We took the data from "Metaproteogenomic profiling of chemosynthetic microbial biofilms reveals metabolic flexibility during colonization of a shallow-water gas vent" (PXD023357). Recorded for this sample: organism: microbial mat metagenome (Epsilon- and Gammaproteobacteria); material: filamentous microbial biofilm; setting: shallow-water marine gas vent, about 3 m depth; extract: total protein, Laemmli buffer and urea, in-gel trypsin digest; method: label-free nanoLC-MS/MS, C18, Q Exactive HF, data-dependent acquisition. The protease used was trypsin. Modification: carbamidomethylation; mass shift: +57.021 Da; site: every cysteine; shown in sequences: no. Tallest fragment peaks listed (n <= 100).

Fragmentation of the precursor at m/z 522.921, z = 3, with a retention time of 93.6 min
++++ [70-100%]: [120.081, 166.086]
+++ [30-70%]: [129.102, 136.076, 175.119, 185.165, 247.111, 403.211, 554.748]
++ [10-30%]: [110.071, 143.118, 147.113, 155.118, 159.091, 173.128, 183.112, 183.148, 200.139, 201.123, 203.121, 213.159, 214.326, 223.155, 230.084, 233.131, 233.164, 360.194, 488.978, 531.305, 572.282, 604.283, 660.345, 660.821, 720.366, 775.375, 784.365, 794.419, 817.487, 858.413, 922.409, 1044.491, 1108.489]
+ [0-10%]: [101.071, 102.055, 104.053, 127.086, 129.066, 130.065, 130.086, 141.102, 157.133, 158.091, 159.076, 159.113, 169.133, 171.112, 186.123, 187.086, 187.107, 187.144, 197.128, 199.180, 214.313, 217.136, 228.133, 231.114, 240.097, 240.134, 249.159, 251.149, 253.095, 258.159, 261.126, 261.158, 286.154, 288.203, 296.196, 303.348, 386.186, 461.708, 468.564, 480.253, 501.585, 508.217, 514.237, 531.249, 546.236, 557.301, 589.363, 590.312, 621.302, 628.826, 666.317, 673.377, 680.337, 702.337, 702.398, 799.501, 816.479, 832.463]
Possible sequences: {"VM(ox)LVWM(ox)DEKPMR": "99%"}
Chemical formula: C68H111N17O19S3
Intensity explained: 32%
Precursor neutral mass: 1565.741 Da
Labelled peaks:
ion	m/z
y1	175.119
y3	403.211
y4	531.305
y5	660.345
y6	775.375
y7	922.409
y7(2+)	461.708
y8	1108.489
y8(2+)	554.748
y9(2+)	604.283
y10(2+)	660.821
b2	247.111
b3	360.194
y1-NH3	158.091
y3-NH3	386.186
y7-CH4SO	858.413
y8-CH4SO	1044.491
y8-NH3(2+)	546.236
y9-CH4SO(2+)	572.282
y10-CH4SO(2+)	628.826
b2-CH4SO	183.112
b3-CH4SO	296.196
p-CH4SO(3+)	501.585
imm(E)	102.055
imm(M)	104.053
imm(W)	159.091